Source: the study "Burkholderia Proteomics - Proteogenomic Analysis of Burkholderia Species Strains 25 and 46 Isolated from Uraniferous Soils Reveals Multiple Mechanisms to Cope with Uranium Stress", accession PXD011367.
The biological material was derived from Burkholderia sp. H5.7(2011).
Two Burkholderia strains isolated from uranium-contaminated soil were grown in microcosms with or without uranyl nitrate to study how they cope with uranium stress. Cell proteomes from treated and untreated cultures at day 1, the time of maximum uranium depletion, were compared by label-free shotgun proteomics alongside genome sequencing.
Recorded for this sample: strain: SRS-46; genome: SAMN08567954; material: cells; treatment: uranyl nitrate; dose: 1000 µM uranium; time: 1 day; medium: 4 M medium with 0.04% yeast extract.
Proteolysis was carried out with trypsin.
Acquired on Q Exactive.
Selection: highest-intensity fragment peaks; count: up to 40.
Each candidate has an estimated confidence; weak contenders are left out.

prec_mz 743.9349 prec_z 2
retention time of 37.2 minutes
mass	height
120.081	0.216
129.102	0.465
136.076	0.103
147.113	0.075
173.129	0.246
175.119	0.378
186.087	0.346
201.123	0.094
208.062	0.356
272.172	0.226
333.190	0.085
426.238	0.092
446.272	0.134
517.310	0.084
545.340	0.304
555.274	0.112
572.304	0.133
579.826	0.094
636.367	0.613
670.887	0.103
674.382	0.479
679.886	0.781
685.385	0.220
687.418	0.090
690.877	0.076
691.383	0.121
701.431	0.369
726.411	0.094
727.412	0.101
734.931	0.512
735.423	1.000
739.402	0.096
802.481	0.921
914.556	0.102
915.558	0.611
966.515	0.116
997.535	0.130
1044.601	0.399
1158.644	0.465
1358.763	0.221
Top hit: KSLNEIKEVLASR
Confidence: 99%
Lower-ranked matches: none in contention
Molecular formula: C64H115N19O21
Precursor mass error: +2.5 ppm
Backbone bonds with an ion: 11 of 12
Neutral mass: 1485.855 Da
Fragment ions:
parent-NH3++: 735.423
y7: 802.481
y12++: 679.886
y11++: 636.367
y8: 915.558
parent-H2O++: 734.931
y6: 674.382
y10: 1158.644
y9: 1044.601
y1: 175.119
y5: 545.340
internal SL-CO: 173.129
y12: 1358.763
b6: 685.385
y4: 446.272
b5: 572.304
b5-NH3: 555.274
internal SL: 201.123
y10++: 579.826
b4-NH3: 426.238
y3: 333.190